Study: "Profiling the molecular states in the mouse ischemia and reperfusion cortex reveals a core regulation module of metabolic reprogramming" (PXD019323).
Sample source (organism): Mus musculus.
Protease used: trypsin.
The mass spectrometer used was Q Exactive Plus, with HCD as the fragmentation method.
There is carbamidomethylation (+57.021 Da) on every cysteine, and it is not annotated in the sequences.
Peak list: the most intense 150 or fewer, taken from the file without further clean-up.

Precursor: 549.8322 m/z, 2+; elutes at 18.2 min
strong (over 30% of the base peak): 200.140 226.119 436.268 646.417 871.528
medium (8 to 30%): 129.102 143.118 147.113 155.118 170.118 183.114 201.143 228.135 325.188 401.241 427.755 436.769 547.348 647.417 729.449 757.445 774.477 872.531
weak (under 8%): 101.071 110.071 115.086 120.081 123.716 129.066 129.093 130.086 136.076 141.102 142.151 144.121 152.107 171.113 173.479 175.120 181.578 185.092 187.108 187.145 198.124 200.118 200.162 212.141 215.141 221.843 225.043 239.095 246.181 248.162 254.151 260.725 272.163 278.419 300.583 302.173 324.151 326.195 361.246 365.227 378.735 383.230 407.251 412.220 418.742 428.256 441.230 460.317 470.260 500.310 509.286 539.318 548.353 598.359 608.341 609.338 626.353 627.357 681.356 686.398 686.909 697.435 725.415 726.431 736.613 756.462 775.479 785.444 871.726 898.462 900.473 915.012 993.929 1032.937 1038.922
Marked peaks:
147.11	y1
246.18	y2
460.32	y3
547.35	y4
646.42	y5
774.48	y6
871.53	y7
436.27	y7²⁺
228.14	b2
325.19	b3
129.10	y1-H2O
130.09	y1-NH3
756.46	y6-H2O
757.45	y6-NH3
378.74	y6-H2O²⁺
427.76	y7-NH3²⁺
200.14	a2
187.11	VS internal
198.12	PQ-CO internal
226.12	PQ internal
302.17	SK[hydroxyisobutyryl] internal
383.23	VSK[hydroxyisobutyryl]-H2O internal
401.24	VSK[hydroxyisobutyryl] internal
412.22	PQVS internal
500.31	VSK[hydroxyisobutyryl]V internal
626.35	PQVSK[hydroxyisobutyryl] internal
101.07	Imm-Q
201.14	a2+i
326.20	b3+i
428.26	y7-NH3²⁺+i
436.77	y7²⁺+i
548.35	y4+i
627.36	PQVSK[hydroxyisobutyryl] internal+i
647.42	y5+i
775.48	y6+i
872.53	y7+i
Interpretation: NIPQVSK[hydroxyisobutyryl]VK
Match confidence: good
PTMs: hydroxyisobutyrylation on K7
Formula: C49H87N13O15
Calculated mass: 1097.6445 Da
Share of listed intensity explained: 69%
Bond coverage: 7 of 8
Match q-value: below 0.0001
Protein: ArfGAP with dual PH domains 1 (Adap1, E9PY16)
Measured neutral mass: 1097.650 Da